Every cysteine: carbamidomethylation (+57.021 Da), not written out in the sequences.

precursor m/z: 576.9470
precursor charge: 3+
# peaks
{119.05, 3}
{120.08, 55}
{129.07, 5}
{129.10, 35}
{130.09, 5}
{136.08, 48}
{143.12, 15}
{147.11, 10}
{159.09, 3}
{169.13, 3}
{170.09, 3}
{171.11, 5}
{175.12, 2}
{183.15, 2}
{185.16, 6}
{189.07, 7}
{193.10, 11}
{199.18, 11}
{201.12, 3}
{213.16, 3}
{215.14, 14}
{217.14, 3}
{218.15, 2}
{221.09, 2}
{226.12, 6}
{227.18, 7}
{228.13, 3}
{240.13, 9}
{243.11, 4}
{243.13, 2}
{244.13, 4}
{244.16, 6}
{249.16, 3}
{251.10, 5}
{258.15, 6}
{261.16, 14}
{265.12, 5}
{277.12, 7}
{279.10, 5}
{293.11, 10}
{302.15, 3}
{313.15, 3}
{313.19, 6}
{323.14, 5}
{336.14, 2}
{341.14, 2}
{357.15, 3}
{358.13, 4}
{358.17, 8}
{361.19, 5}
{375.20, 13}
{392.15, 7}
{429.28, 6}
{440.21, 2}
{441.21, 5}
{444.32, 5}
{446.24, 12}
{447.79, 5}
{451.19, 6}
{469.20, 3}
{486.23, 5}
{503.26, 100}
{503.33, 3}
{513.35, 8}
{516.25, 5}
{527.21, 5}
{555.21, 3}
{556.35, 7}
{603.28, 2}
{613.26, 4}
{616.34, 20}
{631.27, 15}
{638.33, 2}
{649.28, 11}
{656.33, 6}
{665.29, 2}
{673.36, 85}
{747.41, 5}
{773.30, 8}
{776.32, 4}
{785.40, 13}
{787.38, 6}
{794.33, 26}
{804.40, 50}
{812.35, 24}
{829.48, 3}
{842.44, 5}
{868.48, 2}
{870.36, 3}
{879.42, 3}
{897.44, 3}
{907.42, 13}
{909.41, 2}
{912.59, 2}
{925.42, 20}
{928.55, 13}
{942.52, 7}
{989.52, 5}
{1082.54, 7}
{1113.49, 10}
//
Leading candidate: EKFEDYIMGIGANNK
ID confidence: 99%
Alternatives: n/a
Modifications: none
Calculated monoisotopic mass: 1727.8189 Da
Share of listed intensity explained: 70%
Bonds covered: 11 of 14
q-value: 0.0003
Protein: Barrier-to-autointegration factor 1 (NEMVEDRAFT_v1g114897, A7SE30)
Taxon: Nematostella vectensis
Neutral mass: 1727.819 Da
Order not fixed by the main ion series: E1-K2, F3-D5
Annotation: 120.08 = imm F, 129.07 = GA internal, 129.10 = y1-H2O, 130.09 = y1-NH3, 136.08 = imm Y, 143.12 = GI-CO internal, 147.11 = y1, 171.11 = GI internal, 189.07 = MG internal, 228.13 = GIG internal, 240.13 = b2-H2O, 243.11 = GAN internal, 244.13 = y2-NH3, 251.10 = DY-CO internal, 258.15 = b2, 261.16 = y2, 277.12 = FE internal, 279.10 = DY internal, 302.15 = IMG internal, 357.15 = GANN internal, 358.17 = y3-NH3, 375.20 = y3, 392.15 = FED internal, 446.24 = y4, 486.23 = y5-NH3, 503.26 = y5, 516.25 = b4-H2O, 616.34 = y6, 631.27 = b5-H2O, 649.28 = b5, 656.33 = y7-NH3, 673.36 = y7, 787.38 = y8-NH3, 794.33 = b6-H2O, 804.40 = y8, 812.35 = b6, 897.44 = a7, 907.42 = b7-H2O, 925.42 = b7, 1113.49 = b9

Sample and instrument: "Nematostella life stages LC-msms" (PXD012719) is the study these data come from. Organism: Nematostella vectensis. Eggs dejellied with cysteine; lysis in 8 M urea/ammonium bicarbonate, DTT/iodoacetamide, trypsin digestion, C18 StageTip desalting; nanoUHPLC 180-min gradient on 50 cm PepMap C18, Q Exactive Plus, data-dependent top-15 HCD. Peptides were produced with trypsin as the protease. These are deconvoluted peaks, so an ion of higher charge, the precursor included, can appear at its 1+ m/z.